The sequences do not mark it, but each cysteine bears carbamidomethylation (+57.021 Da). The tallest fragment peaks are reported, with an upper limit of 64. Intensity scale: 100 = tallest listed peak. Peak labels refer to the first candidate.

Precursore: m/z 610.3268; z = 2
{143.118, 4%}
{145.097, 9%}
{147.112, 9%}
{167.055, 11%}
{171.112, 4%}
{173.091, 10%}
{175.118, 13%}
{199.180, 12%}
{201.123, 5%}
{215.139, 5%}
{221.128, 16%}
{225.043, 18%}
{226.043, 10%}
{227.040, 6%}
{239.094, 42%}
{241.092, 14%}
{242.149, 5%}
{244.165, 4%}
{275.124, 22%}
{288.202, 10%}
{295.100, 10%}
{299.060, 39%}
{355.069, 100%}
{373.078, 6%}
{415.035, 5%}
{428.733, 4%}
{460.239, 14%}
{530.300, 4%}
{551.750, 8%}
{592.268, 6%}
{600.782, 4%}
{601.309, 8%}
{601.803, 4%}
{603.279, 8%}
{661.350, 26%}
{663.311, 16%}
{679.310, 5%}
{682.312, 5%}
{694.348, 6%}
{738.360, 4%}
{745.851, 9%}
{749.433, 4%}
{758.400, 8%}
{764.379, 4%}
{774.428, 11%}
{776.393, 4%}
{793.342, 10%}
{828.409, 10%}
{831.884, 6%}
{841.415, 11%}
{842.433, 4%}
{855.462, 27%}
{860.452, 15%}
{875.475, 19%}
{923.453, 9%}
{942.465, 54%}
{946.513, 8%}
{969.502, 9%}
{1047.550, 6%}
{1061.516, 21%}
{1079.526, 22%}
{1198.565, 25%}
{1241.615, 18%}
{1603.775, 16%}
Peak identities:
ion	m/z
y1	175.118
y4	530.300
y5	661.350
y6	774.428
y7	875.475
y8	946.513
y9	1047.550
b2	173.091
a2	145.097
Putative IDs:
* TATATLMLQNR	very likely
Molecular formula: C50H90N16O17S
Theoretical neutral mass: 1218.6391 Da
Precursor error: -0.0 ppm
Bond coverage: 7 of 10
Protein's organism: Homo sapiens
Observed mass: 1218.639 Da
Order not fixed by the main ion series: T1-A2, L8-N10

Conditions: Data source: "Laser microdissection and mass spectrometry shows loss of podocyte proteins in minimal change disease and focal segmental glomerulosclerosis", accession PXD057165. The sample is from Homo sapiens. Conditions of this sample: material: kidney glomeruli (laser-microdissected, FFPE biopsy); clinical group: control (time zero kidney transplant). Digested with trypsin. Source instrument: Q Exactive.